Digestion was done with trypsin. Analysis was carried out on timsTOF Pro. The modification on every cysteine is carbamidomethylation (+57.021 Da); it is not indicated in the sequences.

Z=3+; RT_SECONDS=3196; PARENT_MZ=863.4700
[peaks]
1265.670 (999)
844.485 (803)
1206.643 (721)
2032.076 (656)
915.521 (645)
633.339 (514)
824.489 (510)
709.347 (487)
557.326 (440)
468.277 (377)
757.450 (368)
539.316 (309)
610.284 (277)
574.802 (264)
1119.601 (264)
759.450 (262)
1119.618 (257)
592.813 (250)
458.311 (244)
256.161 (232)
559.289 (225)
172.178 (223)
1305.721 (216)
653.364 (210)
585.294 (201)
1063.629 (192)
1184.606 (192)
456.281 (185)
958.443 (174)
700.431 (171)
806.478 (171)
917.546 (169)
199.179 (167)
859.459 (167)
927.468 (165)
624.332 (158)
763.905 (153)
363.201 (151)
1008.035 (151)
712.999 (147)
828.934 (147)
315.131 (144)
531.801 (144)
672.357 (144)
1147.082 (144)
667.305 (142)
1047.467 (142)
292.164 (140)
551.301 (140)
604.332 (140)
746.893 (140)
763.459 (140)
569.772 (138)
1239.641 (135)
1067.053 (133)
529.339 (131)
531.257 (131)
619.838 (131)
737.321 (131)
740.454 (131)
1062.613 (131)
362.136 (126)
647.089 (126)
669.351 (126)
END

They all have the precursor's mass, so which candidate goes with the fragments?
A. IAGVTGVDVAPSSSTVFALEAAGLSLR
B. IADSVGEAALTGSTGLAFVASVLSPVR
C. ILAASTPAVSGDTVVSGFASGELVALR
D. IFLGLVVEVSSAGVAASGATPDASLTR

Chosen: C (ILAASTPAVSGDTVVSGFASGELVALR). Compare the matched b and y ions: 0 for A, 2 for B, 17 for C and 0 for D.

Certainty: 99%
Peak labels: 199.18 a2, 456.28 b5, 458.31 y4, 531.80 y10^2, 539.32 b6-H2O, 551.30 y11-H2O^2, 557.33 b6, 653.36 y13^2, 700.43 y6, 757.45 y7, 806.48 b9-H2O, 824.49 b9, 844.49 y8, 915.52 y9, 1008.04 y21-NH3^2, 1062.61 y10, 1067.05 y22^2, 1119.62 y11, 1184.61 b13, 1206.64 y12, 1265.67 b14-H2O, 1305.72 y13, 2032.08 y21